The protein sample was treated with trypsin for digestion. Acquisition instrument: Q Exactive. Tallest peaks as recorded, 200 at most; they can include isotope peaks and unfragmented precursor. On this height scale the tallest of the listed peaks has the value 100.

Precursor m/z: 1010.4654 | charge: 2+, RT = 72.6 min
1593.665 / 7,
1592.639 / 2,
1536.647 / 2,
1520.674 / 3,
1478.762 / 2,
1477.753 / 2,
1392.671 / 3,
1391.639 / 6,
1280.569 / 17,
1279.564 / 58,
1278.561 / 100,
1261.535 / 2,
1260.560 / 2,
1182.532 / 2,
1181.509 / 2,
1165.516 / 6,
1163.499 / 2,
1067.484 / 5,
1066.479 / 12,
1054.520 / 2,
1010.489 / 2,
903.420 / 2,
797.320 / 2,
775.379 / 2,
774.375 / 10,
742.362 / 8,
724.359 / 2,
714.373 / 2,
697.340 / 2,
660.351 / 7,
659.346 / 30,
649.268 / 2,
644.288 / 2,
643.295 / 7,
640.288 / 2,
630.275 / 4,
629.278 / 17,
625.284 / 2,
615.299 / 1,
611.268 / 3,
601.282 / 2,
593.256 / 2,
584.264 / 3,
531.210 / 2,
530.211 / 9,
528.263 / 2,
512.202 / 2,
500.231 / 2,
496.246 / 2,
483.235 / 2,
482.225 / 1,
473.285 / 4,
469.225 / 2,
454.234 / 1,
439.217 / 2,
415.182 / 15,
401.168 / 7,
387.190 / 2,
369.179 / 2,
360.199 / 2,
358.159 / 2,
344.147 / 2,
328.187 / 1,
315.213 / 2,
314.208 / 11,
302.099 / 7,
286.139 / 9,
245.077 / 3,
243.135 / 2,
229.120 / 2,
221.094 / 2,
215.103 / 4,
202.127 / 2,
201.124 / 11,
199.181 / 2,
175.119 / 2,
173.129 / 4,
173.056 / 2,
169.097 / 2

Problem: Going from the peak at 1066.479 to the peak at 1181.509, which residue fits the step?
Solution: Spacing 115.030 -> aspartate (D), residue mass 115.027.

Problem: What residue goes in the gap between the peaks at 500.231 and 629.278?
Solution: Spacing 129.047 -> glutamate (E), residue mass 129.043.

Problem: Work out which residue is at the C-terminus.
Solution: Residue: arginine (R).

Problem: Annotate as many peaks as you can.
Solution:
mz,ion
175.119,y1 +R
360.199,y3 +NA
473.285,y4 +L
659.346,y6 +GE
774.375,y7 +D
903.420,y8 +E
1066.479,y9 +Y
1181.509,y10 +D
1278.561,y11 +P
1391.639,y12 +I
1520.674,y13 +E
215.103,b2 +VD
328.187,b3 +L
500.231,b5 +GD
629.278,b6 +E
742.362,b7 +I
1163.499,y10-H2O
1260.560,y11-H2O
1261.535,y11-NH3
482.225,b5-H2O
611.268,b6-H2O
724.359,b7-H2O
601.282,a6
173.056,internal-GD
201.124,internal-DL-CO
229.120,internal-DL
243.135,internal-EI
245.077,internal-DE
286.139,internal-DLG
302.099,internal-GDE
358.159,internal-DEI
401.168,internal-DLGD
415.182,internal-LGDE
202.127,internal-DL-CO isotope
630.275,b6 isotope
660.351,y6 isotope
775.379,y7 isotope
1067.484,y9 isotope
1279.564,y11 isotope
1280.569,y11 2nd isotope

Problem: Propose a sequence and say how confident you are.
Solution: VDLGDEIPDYEDGELNAR
Confidence: 99%
Lower-ranked matches: none

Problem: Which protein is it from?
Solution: Glutamate synthase (NADPH) small subunit (Pden_0490, A1AZA8), residues 272 to 289.

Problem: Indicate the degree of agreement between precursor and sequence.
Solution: The calculated m/z comes out at 1010.4607, for an error of +4.6 ppm.